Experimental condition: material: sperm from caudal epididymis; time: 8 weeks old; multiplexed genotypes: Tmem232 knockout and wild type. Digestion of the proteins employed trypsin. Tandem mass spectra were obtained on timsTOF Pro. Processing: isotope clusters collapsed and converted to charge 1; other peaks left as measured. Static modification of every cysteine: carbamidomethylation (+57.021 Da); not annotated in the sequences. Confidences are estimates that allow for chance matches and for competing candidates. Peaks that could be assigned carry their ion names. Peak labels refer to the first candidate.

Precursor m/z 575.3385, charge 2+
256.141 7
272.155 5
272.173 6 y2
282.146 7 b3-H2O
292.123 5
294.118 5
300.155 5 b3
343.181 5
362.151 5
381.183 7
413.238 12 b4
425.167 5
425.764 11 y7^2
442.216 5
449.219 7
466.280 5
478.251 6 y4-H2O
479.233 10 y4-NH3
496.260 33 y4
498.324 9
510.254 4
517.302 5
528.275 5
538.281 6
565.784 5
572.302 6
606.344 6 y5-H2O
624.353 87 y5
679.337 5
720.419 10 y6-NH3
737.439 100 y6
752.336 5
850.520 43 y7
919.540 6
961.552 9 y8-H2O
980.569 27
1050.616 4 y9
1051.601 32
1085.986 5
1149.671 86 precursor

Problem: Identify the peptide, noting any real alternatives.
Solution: {"VAEIIKHSPR": 0.99}

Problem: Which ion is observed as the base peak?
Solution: The peak at m/z 737.439 belongs to y6, i.e. the last 6 residues (IKHSPR), charge 1+.

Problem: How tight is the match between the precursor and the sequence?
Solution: The expected m/z is 575.3406, making the error -3.6 ppm.

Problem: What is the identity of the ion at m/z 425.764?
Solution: m/z 425.764 represents y7^2, namely the last 7 residues (IIKHSPR), charge 2+.